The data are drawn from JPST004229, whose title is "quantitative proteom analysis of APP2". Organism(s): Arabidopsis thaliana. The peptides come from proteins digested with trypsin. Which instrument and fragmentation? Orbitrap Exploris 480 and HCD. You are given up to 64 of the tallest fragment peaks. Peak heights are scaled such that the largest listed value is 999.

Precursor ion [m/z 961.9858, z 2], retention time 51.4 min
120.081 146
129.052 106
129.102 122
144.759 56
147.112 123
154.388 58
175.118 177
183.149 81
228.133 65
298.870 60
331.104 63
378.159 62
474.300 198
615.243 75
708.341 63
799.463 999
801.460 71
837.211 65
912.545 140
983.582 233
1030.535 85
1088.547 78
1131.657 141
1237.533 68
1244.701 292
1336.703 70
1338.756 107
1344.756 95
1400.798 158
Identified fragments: 120.081 is imm F, 175.118 is y1+, 331.104 is b4-H2O+, 474.300 is y4+, 799.463 is y7+, 912.545 is y8+, 983.582 is y9+, 1244.701 is y11+
Proposed sequence: GSGM[Oxidation]SSGVNFAIPIDTVVR
Conf.: highly likely
Mods: oxidation on M4
Formula: C82H135N23O28S
Calculated monoisotopic mass: 1921.9568 Da
Mass error: +0.1 ppm
Explained intensity: 55%
Bonds covered: 6 of 18
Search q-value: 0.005
Observed mass: 1921.957 Da
Order not shown by the fragments: G1-V8, N9-F10, P13-D15, T16-V18